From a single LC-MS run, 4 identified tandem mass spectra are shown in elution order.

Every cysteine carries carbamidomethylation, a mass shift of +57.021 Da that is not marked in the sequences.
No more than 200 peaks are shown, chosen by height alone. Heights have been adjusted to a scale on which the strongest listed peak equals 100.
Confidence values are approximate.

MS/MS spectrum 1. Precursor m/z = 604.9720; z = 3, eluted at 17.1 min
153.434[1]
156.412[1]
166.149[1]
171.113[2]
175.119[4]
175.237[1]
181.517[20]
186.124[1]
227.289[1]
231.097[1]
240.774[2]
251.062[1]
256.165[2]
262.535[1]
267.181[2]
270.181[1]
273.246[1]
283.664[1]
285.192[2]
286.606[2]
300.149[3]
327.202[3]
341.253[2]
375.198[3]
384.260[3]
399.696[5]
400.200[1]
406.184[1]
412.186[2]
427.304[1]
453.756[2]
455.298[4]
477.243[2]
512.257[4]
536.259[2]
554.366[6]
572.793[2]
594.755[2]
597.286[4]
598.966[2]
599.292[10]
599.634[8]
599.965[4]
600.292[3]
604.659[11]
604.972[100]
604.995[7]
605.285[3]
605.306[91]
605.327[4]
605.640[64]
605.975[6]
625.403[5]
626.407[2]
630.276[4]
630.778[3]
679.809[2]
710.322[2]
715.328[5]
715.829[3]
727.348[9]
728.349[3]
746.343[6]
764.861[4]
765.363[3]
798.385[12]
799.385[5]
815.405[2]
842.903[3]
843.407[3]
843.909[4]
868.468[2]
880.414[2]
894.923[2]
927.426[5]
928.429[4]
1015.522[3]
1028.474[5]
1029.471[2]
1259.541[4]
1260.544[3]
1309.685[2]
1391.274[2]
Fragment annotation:
- 171.113: int VA
- 175.119: y1
- 186.124: b2
- 231.097: int TE
- 256.165: int GVV
- 267.181: b3-H2O
- 270.181: int VVA
- 285.192: b3
- 300.149: y5^2
- 327.202: int GVVA
- 375.198: y3
- 384.260: b4
- 399.696: y7^2
- 400.200: y7^2+i
- 427.304: a5
- 455.298: b5
- 512.257: y4
- 554.366: b6
- 594.755: y10^2
- 598.966: parent-H2O^3
- 599.292: y5
- 600.292: y5+i
- 604.972: parent^3
- 605.306: parent^3+i
- 605.640: parent^3+2i
- 605.975: parent^3+3i
- 625.403: b7
- 626.407: b7+i
- 630.276: y11^2
- 630.778: y11^2+i
- 679.809: y12^2
- 710.322: y6-NH3
- 715.328: y13^2
- 715.829: y13^2+i
- 727.348: y6
- 728.349: y6+i
- 764.861: y14^2
- 765.363: y14^2+i
- 798.385: y7
- 799.385: y7+i
- 842.903: y16^2
- 843.407: y16^2+i
- 843.909: y16^2+2i
- 868.468: b9-H2O
- 927.426: y8
- 928.429: y8+i
- 1015.522: b10
- 1028.474: y9
- 1029.471: y9+i
- 1259.541: y11
- 1260.544: y11+i
Plausible peptides:
1) KGVVAVACTEAQSHAER (0.99)
Elemental formula: C74H125N25O26S; Theoretical neutral mass: 1811.8948 Da; Precursor error: -0.4 ppm; Bond coverage: 15 of 16; Residues the ladder does not order: A15-E16

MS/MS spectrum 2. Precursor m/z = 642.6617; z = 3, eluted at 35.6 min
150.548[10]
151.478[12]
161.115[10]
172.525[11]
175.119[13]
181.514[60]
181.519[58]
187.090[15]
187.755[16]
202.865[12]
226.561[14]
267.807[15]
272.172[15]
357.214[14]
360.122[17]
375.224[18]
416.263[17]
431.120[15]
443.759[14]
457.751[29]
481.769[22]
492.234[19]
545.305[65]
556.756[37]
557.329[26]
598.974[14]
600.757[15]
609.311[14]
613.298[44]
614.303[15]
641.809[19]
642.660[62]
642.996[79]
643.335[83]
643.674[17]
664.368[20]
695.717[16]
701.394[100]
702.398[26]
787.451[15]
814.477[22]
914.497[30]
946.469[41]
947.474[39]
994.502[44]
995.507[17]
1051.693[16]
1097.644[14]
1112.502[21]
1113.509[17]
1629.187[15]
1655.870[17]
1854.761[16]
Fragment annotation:
- 175.119: y1
- 416.263: y4
- 492.234: b8^2
- 545.305: y5
- 556.756: b9^2
- 613.298: b10^2
- 642.660: parent^3
- 642.996: parent^3+i
- 643.335: parent^3+2i
- 643.674: parent^3+3i
- 701.394: y7
- 702.398: y7+i
- 814.477: y8
- 1112.502: b9
- 1113.509: b9+i
Plausible peptides:
1) KLHLDTCDELGVEAAVR (0.90)
Elemental formula: C81H136N24O28S; Theoretical neutral mass: 1924.9677 Da; Precursor error: -2.3 ppm; Bond coverage: 6 of 16; Protein match: aspartate kinase (CHLRE_10g458500v5, A0A2K3DBP3); Protein positions: 153-169; Residues the ladder does not order: K1-D8, G11-V12, A14-V16

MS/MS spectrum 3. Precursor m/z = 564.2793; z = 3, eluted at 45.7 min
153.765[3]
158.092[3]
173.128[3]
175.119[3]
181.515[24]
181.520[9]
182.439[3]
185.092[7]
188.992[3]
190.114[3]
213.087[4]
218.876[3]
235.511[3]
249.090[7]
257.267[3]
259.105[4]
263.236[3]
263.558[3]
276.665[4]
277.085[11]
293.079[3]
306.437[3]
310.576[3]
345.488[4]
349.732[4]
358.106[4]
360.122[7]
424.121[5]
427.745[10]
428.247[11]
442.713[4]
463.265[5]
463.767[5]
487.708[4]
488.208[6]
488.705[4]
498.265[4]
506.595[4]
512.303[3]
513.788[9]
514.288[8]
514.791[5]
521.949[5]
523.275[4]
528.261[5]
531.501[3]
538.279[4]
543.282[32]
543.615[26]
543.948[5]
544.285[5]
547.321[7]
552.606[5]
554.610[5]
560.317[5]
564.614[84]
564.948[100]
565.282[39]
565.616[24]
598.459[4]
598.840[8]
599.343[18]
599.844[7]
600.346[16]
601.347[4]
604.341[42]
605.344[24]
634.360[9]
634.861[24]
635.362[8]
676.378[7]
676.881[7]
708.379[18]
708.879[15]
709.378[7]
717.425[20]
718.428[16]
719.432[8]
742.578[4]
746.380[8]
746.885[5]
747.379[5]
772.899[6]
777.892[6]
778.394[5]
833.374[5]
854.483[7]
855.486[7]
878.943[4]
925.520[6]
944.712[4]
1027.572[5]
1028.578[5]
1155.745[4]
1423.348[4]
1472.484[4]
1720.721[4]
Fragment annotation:
- 158.092: y1-NH3
- 175.119: y1
- 213.087: b2-CH4SO
- 249.090: a2
- 277.085: b2
- 360.122: b3-CH4SO
- 424.121: b3
- 427.745: y8^2
- 463.265: y9^2
- 463.767: y9^2+i
- 487.708: b9^2
- 513.788: y10^2
- 514.288: y10^2+i
- 514.791: y10^2+2i
- 547.321: y5
- 598.840: y12^2
- 604.341: y6
- 605.344: y6+i
- 634.360: y13^2
- 717.425: y7
- 718.428: y7+i
- 719.432: y7+2i
- 854.483: y8
- 855.486: y8+i
- 925.520: y9
Plausible peptides:
1) M[Oxidation]EM[Oxidation]AGITAHIGTITGR (0.99)
Elemental formula: C69H119N21O24S2; Theoretical neutral mass: 1689.8178 Da; Precursor error: -1.0 ppm; Bond coverage: 10 of 15; Protein match: Uncharacterized protein (CHLRE_03g200950v5, A8IXN7); Protein positions: 48-63; Residues the ladder does not order: M1-E2, G5-I6, T12-G15

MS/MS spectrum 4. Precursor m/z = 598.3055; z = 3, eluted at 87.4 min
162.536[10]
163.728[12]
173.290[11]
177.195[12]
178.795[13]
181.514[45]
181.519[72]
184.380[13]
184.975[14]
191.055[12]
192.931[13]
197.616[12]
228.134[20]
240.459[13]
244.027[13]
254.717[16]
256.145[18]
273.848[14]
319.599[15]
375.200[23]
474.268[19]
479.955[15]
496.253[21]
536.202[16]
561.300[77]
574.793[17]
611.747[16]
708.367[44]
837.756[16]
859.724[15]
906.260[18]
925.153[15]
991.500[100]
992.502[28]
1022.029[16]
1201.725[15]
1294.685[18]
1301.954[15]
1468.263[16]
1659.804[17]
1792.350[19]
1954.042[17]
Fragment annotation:
- 228.134: b3
- 375.200: y3
- 474.268: y4
- 496.253: y8^2
- 561.300: y5
- 708.367: y6
- 991.500: y8
- 992.502: y8+i
Plausible peptides:
1) GGLAFDQLPWFSVAER (0.90)
Elemental formula: C84H121N21O23; Theoretical neutral mass: 1791.8944 Da; Precursor error: +0.1 ppm; Bond coverage: 6 of 15; Protein match: Translin-associated factor X-interacting protein 1 N-terminal domain-containing protein (CHLRE_14g627650v5, A0A2K3CYI2); Protein positions: 156-171; Residues the ladder does not order: G1-L3, A4-L8, P9-W10, A14-R16

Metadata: The sample was obtained from Chlamydomonas reinhardtii. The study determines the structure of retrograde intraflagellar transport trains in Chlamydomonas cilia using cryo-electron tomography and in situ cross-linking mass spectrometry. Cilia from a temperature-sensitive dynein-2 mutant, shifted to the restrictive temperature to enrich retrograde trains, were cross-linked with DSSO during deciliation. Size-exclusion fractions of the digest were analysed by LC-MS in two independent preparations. Sample details: strain: CC-4422 (dhc1b-3, mt+); genotype: dhc1b-3 temperature-sensitive dynein-2 heavy chain mutant; material: cilia; treatment: 34 °C for 10 hours, in situ DSSO cross-linking; medium: Tris-acetate-phosphate (TAP); extract: DSSO cross-linked peptides, size exclusion chromatography fraction; fraction: SEC C4. Proteins were proteolysed with trypsin. Instrument used: Orbitrap Eclipse.